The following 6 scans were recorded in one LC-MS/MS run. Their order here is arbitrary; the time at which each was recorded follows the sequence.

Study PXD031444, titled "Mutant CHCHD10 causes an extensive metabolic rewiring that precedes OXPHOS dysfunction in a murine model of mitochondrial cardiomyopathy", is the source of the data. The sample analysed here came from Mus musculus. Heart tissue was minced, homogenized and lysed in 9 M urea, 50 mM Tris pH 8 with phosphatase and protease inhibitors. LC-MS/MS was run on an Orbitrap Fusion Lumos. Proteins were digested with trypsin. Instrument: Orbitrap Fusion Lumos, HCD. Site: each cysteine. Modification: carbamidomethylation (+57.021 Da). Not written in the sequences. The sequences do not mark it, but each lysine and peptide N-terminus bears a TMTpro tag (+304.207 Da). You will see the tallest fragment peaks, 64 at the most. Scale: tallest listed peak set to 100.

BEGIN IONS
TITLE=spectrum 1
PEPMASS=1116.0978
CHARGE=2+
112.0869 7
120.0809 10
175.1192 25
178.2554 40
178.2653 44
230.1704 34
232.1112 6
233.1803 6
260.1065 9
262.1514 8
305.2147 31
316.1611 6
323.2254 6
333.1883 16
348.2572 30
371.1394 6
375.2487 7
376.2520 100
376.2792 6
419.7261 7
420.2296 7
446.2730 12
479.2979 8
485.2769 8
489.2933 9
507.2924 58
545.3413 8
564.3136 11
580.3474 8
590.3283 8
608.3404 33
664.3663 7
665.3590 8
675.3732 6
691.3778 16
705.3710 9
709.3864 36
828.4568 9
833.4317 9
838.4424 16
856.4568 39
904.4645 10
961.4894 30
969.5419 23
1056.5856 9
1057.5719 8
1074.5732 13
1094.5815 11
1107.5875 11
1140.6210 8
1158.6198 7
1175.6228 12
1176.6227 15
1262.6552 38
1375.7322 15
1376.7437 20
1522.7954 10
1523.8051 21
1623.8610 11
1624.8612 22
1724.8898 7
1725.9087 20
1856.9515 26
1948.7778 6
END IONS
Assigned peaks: 175.1192 is y1 +R; 262.1514 is y2 +S; 333.1883 is y3 +A; 446.2730 is y4 +I; 545.3413 is y5 +V; 705.3710 is y6 +C; 833.4317 is y7 +Q; 904.4645 is y8 +A; 961.4894 is y9 +G; 1074.5732 is y10 +L; 1175.6228 is y11 +T; 1262.6552 is y12 +S; 1375.7322 is y13 +L; 1522.7954 is y14 +F; 1623.8610 is y15 +T; 1724.8898 is y16 +T; 376.2520 is b1 +A; 507.2924 is b2 +M; 608.3404 is b3 +T; 709.3864 is b4 +T; 856.4568 is b5 +F; 969.5419 is b6 +L; 316.1611 is y3-NH3; 590.3283 is b3-H2O; 691.3778 is b4-H2O; 838.4424 is b5-H2O; 348.2572 is a1; 479.2979 is a2; 580.3474 is a3; 828.4568 is a5; 1107.5875 is p-NH3 2+; 232.1112 is int CV-CO; 260.1065 is int CV; 112.0869 is imm R-NH3; 120.0809 is imm F; 305.2147 is intact tag; 1176.6227 is y11 isotope; 1376.7437 is y13 isotope; 1624.8612 is y15 isotope
Likeliest peptide: AMTTFLSTLGAQCVIASR [secure]
tR = 100.4 min

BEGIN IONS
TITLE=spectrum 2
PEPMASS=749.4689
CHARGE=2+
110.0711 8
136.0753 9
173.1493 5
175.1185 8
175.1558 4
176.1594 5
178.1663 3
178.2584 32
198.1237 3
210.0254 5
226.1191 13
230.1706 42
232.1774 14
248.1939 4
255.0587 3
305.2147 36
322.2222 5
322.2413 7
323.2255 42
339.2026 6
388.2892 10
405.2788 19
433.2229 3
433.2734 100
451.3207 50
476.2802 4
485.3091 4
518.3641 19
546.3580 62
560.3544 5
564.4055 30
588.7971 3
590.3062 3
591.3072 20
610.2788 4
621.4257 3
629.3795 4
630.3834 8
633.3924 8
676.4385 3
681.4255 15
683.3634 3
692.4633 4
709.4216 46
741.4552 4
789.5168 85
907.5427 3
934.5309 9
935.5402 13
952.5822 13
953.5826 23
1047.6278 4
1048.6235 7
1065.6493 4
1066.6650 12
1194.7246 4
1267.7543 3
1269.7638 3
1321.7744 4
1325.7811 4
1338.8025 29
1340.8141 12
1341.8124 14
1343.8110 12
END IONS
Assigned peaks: 451.3207 is y1 +K; 564.4055 is y2 +L; 692.4633 is y3 +Q; 789.5168 is y4 +P; 952.5822 is y5 +Y; 433.2734 is b1 +Q; 546.3580 is b2 +I; 709.4216 is b3 +Y; 934.5309 is b5 +PQ; 405.2788 is a1; 518.3641 is a2; 681.4255 is a3; 198.1237 is int PQ-CO; 226.1191 is int PQ; 339.2026 is int PQL; 136.0753 is imm Y; 305.2147 is intact tag
Likeliest peptide: QIYPQLK [secure]
tR = 52.5 min

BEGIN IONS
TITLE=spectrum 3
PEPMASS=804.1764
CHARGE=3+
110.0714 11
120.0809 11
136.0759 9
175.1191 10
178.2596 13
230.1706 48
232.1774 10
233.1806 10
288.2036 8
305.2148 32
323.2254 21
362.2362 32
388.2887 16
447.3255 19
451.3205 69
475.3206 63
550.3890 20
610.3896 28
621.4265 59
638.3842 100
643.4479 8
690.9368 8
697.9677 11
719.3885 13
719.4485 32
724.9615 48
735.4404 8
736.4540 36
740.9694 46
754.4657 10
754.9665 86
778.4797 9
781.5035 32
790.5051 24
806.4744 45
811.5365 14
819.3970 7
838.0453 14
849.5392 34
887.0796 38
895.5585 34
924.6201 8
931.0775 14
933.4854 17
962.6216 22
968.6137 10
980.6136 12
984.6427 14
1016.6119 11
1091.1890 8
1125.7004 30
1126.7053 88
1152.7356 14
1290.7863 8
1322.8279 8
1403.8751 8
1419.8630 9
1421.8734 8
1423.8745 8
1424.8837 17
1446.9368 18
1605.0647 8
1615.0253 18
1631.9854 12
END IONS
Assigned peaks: 451.3205 is y1 +K; 550.3890 is y2 +V; 621.4265 is y3 +A; 736.4540 is y4 +D; 849.5392 is y5 +I; 962.6216 is y6 +I; 697.9677 is y7 2+ +K; 1605.0647 is y9 +PL; 887.0796 is y11 2+ +PA; 968.6137 is y12 2+ +Y; 362.2362 is b1 +G; 475.3206 is b2 +L; 638.3842 is b3 +Y; 735.4404 is b4 +P; 806.4744 is b5 +A; 1016.6119 is b7 +PL; 724.9615 is b8 2+ +K; 781.5035 is b9 2+ +I; 838.0453 is b10 2+ +I; 895.5585 is b11 2+ +D; 931.0775 is b12 2+ +A; 980.6136 is b13 2+ +V; 447.3255 is a2; 610.3896 is a3; 778.4797 is a5; 643.4479 is int PLK; 811.5365 is int PAPLK; 924.6201 is int PAPLKI; 984.6427 is int PLKIID; 136.0759 is imm Y; 305.2148 is intact tag
Likeliest peptide: GLYPAPLKIIDAVK [probable]
tR = 95.3 min

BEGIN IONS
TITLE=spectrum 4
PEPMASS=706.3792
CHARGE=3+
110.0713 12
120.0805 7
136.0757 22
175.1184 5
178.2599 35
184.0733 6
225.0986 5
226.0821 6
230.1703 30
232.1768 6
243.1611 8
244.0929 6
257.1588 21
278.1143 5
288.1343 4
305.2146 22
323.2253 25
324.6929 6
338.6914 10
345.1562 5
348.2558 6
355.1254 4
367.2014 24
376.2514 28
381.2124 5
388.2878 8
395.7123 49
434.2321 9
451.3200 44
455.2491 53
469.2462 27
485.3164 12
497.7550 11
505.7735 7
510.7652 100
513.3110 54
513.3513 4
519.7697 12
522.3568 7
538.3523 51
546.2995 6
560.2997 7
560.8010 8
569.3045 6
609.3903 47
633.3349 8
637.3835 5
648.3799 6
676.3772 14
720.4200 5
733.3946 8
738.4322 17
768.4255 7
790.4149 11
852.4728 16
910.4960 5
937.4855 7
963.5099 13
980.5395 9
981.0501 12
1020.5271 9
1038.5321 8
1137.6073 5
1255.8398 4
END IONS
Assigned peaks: 451.3200 is y1 +K; 538.3523 is y2 +S; 609.3903 is y3 +A; 738.4322 is y4 +E; 852.4728 is y5 +N; 980.5395 is y6 +Q; 376.2514 is b1 +A; 513.3110 is b2 +H; 257.1588 is b2 2+; 676.3772 is b3 +Y; 338.6914 is b3 2+; 733.3946 is b4 +G; 367.2014 is b4 2+; 790.4149 is b5 +G; 395.7123 is b5 2+; 937.4855 is b6 +F; 469.2462 is b6 2+; 1038.5321 is b7 +T; 519.7697 is b7 2+; 1137.6073 is b8 +V; 569.3045 is b8 2+; 633.3349 is b9 2+ +Q; 720.4200 is y4-H2O; 963.5099 is y6-NH3; 1020.5271 is b7-H2O; 510.7652 is b7-H2O 2+; 560.2997 is b8-H2O 2+; 348.2558 is a1; 485.3164 is a2; 648.3799 is a3; 226.0821 is int NE-H2O; 244.0929 is int NE; 278.1143 is int YGG; 110.0713 is imm H; 120.0805 is imm F; 136.0757 is imm Y; 305.2146 is intact tag; 560.8010 is b8-H2O 2+ isotope
Likeliest peptide: AHYGGFTVQNEASK [secure]
tR = 36.6 min

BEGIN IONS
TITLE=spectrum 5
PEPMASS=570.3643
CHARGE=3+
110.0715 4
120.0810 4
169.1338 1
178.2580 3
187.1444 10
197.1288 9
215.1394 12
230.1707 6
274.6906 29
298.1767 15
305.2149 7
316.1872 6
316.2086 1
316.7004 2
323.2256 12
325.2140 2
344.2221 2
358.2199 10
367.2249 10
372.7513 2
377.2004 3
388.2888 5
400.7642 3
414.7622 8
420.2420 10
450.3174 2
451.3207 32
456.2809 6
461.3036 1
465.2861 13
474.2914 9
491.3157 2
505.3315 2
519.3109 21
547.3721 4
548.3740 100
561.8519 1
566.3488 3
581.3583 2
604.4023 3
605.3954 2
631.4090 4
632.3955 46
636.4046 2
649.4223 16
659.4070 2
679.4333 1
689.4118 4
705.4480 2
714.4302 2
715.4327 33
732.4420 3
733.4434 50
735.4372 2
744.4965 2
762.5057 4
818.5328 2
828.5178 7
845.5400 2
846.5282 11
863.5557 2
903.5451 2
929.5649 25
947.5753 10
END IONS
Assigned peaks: 451.3207 is y1 +K; 548.3740 is y2 +P; 274.6906 is y2 2+; 649.4223 is y3 +T; 325.2140 is y3 2+; 762.5057 is y4 +L; 863.5557 is y5 +T; 420.2420 is b1 +D; 519.3109 is b2 +V; 632.3955 is b3 +L; 733.4434 is b4 +T; 846.5282 is b5 +I; 947.5753 is b6 +T; 631.4090 is y3-H2O; 316.2086 is y3-H2O 2+; 316.7004 is y3-NH3 2+; 744.4965 is y4-H2O; 372.7513 is y4-H2O 2+; 845.5400 is y5-H2O; 715.4327 is b4-H2O; 828.5178 is b5-H2O; 929.5649 is b6-H2O; 491.3157 is a2; 604.4023 is a3; 705.4480 is a4; 818.5328 is a5; 187.1444 is int LT-CO; 197.1288 is int LT-H2O; 215.1394 is int LT; 298.1767 is int TIT-H2O; 316.1872 is int TIT; 305.2149 is intact tag
Likeliest peptide: DVLTITLTPK [secure]
tR = 77.3 min

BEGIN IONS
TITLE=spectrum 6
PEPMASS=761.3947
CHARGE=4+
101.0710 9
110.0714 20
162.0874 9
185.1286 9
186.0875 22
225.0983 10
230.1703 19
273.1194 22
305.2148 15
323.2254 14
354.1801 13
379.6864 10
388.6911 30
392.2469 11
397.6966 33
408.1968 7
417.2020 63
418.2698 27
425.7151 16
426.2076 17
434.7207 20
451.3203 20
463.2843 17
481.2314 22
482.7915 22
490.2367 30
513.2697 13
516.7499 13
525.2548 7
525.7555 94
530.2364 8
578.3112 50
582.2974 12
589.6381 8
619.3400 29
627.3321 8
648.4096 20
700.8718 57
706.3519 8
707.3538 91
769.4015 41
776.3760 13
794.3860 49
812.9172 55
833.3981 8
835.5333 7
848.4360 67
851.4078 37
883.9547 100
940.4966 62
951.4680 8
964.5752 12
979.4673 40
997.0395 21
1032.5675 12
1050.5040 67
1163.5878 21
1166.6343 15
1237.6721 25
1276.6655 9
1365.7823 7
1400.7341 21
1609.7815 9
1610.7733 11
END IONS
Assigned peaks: 451.3203 is y1 +K; 835.5333 is y4 +VRE; 418.2698 is y4 2+; 964.5752 is y5 +E; 482.7915 is y5 2+; 1166.6343 is y7 +SD; 1237.6721 is y8 +A; 619.3400 is y8 2+; 1400.7341 is y9 +Y; 700.8718 is y9 2+; 769.4015 is y10 2+ +H; 513.2697 is y10 3+; 812.9172 is y11 2+ +S; 848.4360 is y12 2+ +A; 883.9547 is y13 2+ +A; 589.6381 is y13 3+; 940.4966 is y14 2+ +L; 627.3321 is y14 3+; 997.0395 is y15 2+ +L; 392.2469 is b1 +S; 463.2843 is b2 +A; 578.3112 is b3 +D; 707.3538 is b4 +E; 794.3860 is b5 +S; 851.4078 is b6 +G; 979.4673 is b7 +Q; 1050.5040 is b8 +A; 1163.5878 is b9 +L; 1276.6655 is b10 +L; 776.3760 is b5-H2O; 833.3981 is b6-H2O; 951.4680 is a7; 185.1286 is int AL; 186.0875 is int GQ; 225.0983 is int SH; 273.1194 is int SGQ; 101.0710 is imm Q; 110.0714 is imm H; 305.2148 is intact tag
Likeliest peptide: SADESGQALLAASHYASDEVREK [secure]
tR = 60.4 min